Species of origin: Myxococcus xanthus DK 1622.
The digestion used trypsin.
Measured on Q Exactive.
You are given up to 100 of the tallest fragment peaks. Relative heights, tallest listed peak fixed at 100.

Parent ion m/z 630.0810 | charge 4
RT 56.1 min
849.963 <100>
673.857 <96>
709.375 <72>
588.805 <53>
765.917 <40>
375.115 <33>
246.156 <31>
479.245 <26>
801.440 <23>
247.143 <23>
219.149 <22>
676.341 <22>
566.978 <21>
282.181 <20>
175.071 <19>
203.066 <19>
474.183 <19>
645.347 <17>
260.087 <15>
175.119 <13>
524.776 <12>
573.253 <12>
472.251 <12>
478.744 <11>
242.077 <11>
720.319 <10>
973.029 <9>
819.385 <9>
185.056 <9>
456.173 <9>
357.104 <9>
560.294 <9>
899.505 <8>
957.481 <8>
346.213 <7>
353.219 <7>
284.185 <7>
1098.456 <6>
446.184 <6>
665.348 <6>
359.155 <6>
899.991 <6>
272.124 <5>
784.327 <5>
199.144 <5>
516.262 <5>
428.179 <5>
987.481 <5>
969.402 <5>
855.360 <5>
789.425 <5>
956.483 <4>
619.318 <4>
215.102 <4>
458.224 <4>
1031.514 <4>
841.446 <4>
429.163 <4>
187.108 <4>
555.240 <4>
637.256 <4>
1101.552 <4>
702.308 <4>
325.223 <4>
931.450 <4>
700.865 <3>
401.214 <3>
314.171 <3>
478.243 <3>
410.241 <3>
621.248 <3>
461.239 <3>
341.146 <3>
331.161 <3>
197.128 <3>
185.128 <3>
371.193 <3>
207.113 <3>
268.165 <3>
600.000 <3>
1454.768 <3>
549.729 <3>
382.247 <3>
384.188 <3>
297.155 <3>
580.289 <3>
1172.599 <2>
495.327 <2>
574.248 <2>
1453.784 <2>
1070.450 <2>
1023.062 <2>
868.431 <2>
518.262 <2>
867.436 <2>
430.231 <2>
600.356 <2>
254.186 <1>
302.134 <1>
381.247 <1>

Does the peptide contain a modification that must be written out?
None to report.

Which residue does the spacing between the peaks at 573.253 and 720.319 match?
The spacing of 147.066 matches phenylalanine (F), whose residue mass is 147.068.

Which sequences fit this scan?
DSGDVVFVPALAGLGAPHWRPEAR (near certain)

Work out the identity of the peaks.
m/z 175.071: a2
m/z 175.119: y1
m/z 185.056: b2-H2O
m/z 185.128: internal AL
m/z 187.108: internal DV-CO
m/z 197.128: internal VP
m/z 199.144: internal VV
m/z 203.066: b2
m/z 215.102: internal DV
m/z 219.149: internal VF-CO
m/z 242.077: b3-H2O
m/z 246.156: y2
m/z 247.143: internal VF
m/z 260.087: b3
m/z 268.165: internal VPA
m/z 272.124: internal GDV
m/z 282.181: internal PAL
m/z 314.171: internal DVV
m/z 346.213: internal VVF
m/z 353.219: internal PALA
m/z 357.104: b4-H2O
m/z 359.155: internal SGDV
m/z 371.193: internal GDVV
m/z 375.115: b4
m/z 381.247: internal VPAL
m/z 410.241: internal PALAG
m/z 456.173: b5-H2O
m/z 461.239: internal DVVF
m/z 472.251: y4
m/z 474.183: b5
m/z 516.262: y8-NH3++
m/z 524.776: y8++
m/z 555.240: b6-H2O
m/z 560.294: y9++
m/z 566.978: y16+++
m/z 573.253: b6
m/z 580.289: y10-NH3++
m/z 588.805: y10++
m/z 600.000: y17+++
m/z 645.347: y11++
m/z 665.348: y12-NH3++
m/z 673.857: y12++
m/z 700.865: y13-NH3++
m/z 702.308: b7-H2O
m/z 709.375: y13++
m/z 720.319: b7
m/z 765.917: y14++
m/z 801.440: y15++
m/z 819.385: b8
m/z 841.446: y16-NH3++
m/z 849.963: y16++
m/z 899.505: y17++
m/z 973.029: y18++
m/z 987.481: b10
m/z 1031.514: y8-NH3
Another precursor seems to contribute: DRYSDFANEIGFAPER, charge 3, m/z 629.63; its peaks: y3 401.214, y5 619.318, b5 637.256, y6 676.341, b6 784.327, y7 789.425, b7 855.360, b8 969.402, b9 1098.456